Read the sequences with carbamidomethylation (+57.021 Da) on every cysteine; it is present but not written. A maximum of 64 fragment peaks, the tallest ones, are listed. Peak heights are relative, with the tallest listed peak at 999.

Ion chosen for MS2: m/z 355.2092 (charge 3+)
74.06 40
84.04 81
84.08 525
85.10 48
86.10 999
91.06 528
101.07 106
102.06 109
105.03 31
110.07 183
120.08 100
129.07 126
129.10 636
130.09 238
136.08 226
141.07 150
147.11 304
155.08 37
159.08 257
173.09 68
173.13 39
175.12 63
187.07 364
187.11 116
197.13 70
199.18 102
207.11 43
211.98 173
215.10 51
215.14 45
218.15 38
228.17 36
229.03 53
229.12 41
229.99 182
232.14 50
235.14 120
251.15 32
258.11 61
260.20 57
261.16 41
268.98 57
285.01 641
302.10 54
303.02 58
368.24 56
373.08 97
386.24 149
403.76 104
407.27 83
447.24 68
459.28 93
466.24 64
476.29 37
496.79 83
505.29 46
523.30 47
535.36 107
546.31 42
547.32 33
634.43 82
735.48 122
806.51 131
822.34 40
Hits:
1. AGEATVKFLK (confidence 99%)
Modified residues: none | Molecular formula: C49H82N12O14 | Calculated monoisotopic mass: 1062.6073 Da | Bond coverage: 9 of 9 | Protein: Large ribosomal subunit protein bL9m (MRPL9, Q9BYD2) | Organism: Homo sapiens | Order taken from the database: none
Marked peaks:
L/I immonium	86.10
y1-H2O+	129.10
K-NH3 immonium	84.08
y1+	147.11
y1-NH3+	130.09
y7+	806.51
b2+	129.07
y6+	735.48
E immonium	102.06
y4+	535.36
a2+	101.07
y7++	403.76
F immonium	120.08
y8-H2O++	459.28
y9++	496.79
y3+	407.27
y5+	634.43
E-H2O immonium	84.04
b3+	258.11
y2+	260.20
y6++	368.24
y1++	74.06
int(TVKF)	476.29

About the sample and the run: Species listed for the study: Homo sapiens and Mus musculus. For digestion, trypsin was used. Data were collected on Q Exactive.